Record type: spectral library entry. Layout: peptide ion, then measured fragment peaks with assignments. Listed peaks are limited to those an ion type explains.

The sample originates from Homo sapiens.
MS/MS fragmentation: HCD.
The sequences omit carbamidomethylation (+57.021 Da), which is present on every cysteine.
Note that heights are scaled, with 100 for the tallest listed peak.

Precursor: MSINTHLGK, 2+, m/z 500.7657
* m/z 110.072 | height 18 | ion imm(H)
* m/z 129.103 | height 15 | ion y1-H2O
* m/z 130.087 | height 6 | ion y1-NH3
* m/z 147.113 | height 8 | ion y1
* m/z 173.129 | height 30 | ion internal SI-CO
* m/z 183.113 | height 3 | ion internal SI-H2O
* m/z 186.124 | height 5 | ion y2-H2O
* m/z 191.085 | height 51 | ion a2
* m/z 201.069 | height 11 | ion b2-H2O
* m/z 201.123 | height 7 | ion internal SI
* m/z 204.134 | height 32 | ion y2
* m/z 219.080 | height 41 | ion b2
* m/z 223.156 | height 7 | ion internal HL-CO
* m/z 228.135 | height 5 | ion internal IN
* m/z 239.114 | height 9 | ion internal TH
* m/z 251.150 | height 15 | ion internal HL
* m/z 314.154 | height 15 | ion b3-H2O
* m/z 315.165 | height 4 | ion internal SIN
* m/z 317.219 | height 28 | ion y3
* m/z 335.146 | height 7 | ion internal NTH-H2O
* m/z 352.199 | height 10 | ion internal THL
* m/z 353.157 | height 22 | ion internal NTH
* m/z 391.730 | height 14 | ion y7 2+
* m/z 416.211 | height 3 | ion internal SINT
* m/z 426.243 | height 6 | ion y8-H2O 2+
* m/z 435.246 | height 18 | ion y8 2+
* m/z 436.266 | height 5 | ion y4-H2O
* m/z 454.278 | height 28 | ion y4
* m/z 466.241 | height 27 | ion internal INTH
* m/z 491.760 | height 4 | ion precursor-H2O 2+
* m/z 492.255 | height 4 | ion precursor-NH3 2+
* m/z 537.318 | height 4 | ion y5-H2O
* m/z 555.327 | height 28 | ion y5
* m/z 651.357 | height 10 | ion y6-H2O
* m/z 652.344 | height 14 | ion y6-NH3
* m/z 656.318 | height 4 | ion a6
* m/z 669.368 | height 91 | ion y6
* m/z 684.316 | height 6 | ion b6
* m/z 764.443 | height 5 | ion y7-H2O
* m/z 765.432 | height 6 | ion y7-NH3
* m/z 782.452 | height 55 | ion y7
* m/z 851.473 | height 11 | ion y8-H2O
* m/z 852.465 | height 11 | ion y8-NH3
* m/z 869.485 | height 100 | ion y8
Probability correct: 0.99

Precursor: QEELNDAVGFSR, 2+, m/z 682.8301
* m/z 175.119 | height 4 | ion y1
* m/z 241.083 | height 20 | ion b2-NH3
* m/z 258.109 | height 19 | ion b2
* m/z 262.153 | height 21 | ion y2
* m/z 370.126 | height 24 | ion b3-NH3
* m/z 387.152 | height 10 | ion b3
* m/z 409.215 | height 4 | ion y3
* m/z 466.243 | height 62 | ion y4
* m/z 565.312 | height 19 | ion y5
* m/z 636.349 | height 18 | ion y6
* m/z 673.822 | height 100 | ion precursor-H2O 2+
* m/z 712.281 | height 8 | ion b6-NH3
* m/z 751.381 | height 23 | ion y7
* m/z 783.324 | height 9 | ion b7-NH3
* m/z 865.419 | height 40 | ion y8
* m/z 1107.550 | height 16 | ion y10
Probability correct: 0.99

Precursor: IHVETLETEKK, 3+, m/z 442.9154
* m/z 110.072 | height 16 | ion imm(H)
* m/z 129.103 | height 54 | ion y1-H2O
* m/z 129.595 | height 6 | ion y2-NH3 2+
* m/z 130.087 | height 9 | ion y1-NH3
* m/z 138.108 | height 5 | ion y2 2+
* m/z 147.113 | height 18 | ion y1
* m/z 201.124 | height 54 | ion internal VE-CO
* m/z 223.156 | height 14 | ion a2
* m/z 229.119 | height 21 | ion internal VE
* m/z 237.136 | height 7 | ion internal HV
* m/z 240.135 | height 5 | ion b4 2+
* m/z 251.151 | height 93 | ion b2
* m/z 253.153 | height 23 | ion y4 2+
* m/z 258.145 | height 7 | ion internal EK
* m/z 275.209 | height 50 | ion y2
* m/z 308.669 | height 20 | ion y5-H2O 2+
* m/z 317.676 | height 6 | ion y5 2+
* m/z 330.168 | height 6 | ion internal VET
* m/z 338.196 | height 6 | ion b6-H2O 2+
* m/z 350.221 | height 8 | ion b3
* m/z 374.217 | height 5 | ion y6 2+
* m/z 386.240 | height 7 | ion y3-H2O
* m/z 404.251 | height 5 | ion y3
* m/z 405.220 | height 75 | ion y10 3+
* m/z 424.743 | height 5 | ion y7 2+
* m/z 436.914 | height 54 | ion precursor-H2O 3+
* m/z 467.225 | height 5 | ion internal HVET
* m/z 479.262 | height 19 | ion b4
* m/z 480.259 | height 14 | ion y8-H2O 2+
* m/z 489.265 | height 5 | ion y8 2+
* m/z 505.299 | height 100 | ion y4
* m/z 517.766 | height 5 | ion b9-H2O 2+
* m/z 529.795 | height 5 | ion y9-H2O 2+
* m/z 538.797 | height 75 | ion y9 2+
* m/z 562.300 | height 54 | ion b5-H2O
* m/z 580.312 | height 85 | ion b5
* m/z 598.320 | height 5 | ion y10-H2O 2+
* m/z 607.328 | height 41 | ion y10 2+
* m/z 616.335 | height 37 | ion y5-H2O
* m/z 634.344 | height 92 | ion y5
* m/z 675.384 | height 14 | ion b6-H2O
* m/z 693.399 | height 35 | ion b6
* m/z 747.428 | height 16 | ion y6
* m/z 822.437 | height 6 | ion b7
* m/z 823.433 | height 6 | ion b7 13C
* m/z 848.476 | height 16 | ion y7
Probability correct: 0.99

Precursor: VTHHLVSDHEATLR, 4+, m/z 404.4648
* m/z 102.055 | height 13 | ion imm(E)
* m/z 110.071 | height 100 | ion imm(H)
* m/z 173.128 | height 5 | ion a2
* m/z 175.119 | height 18 | ion y1
* m/z 223.155 | height 10 | ion internal HL-CO
* m/z 239.113 | height 17 | ion internal TH
* m/z 251.148 | height 12 | ion internal HL
* m/z 267.109 | height 2 | ion internal HE
* m/z 271.175 | height 2 | ion y2-NH3
* m/z 275.125 | height 7 | ion internal HH
* m/z 288.203 | height 4 | ion y2
* m/z 358.161 | height 2 | ion internal THH-H2O
* m/z 363.697 | height 9 | ion y6 2+
* m/z 376.170 | height 3 | ion internal THH
* m/z 389.249 | height 6 | ion y3
* m/z 455.721 | height 5 | ion y8-H2O 2+
* m/z 460.288 | height 20 | ion y4
* m/z 464.725 | height 9 | ion y8 2+
* m/z 514.259 | height 7 | ion y9 2+
* m/z 570.806 | height 5 | ion y10 2+
* m/z 589.331 | height 20 | ion y5
* m/z 639.333 | height 6 | ion y11 2+
* m/z 726.391 | height 9 | ion y6
* m/z 928.452 | height 9 | ion y8
* m/z 1027.508 | height 6 | ion y9
Probability correct: 0.99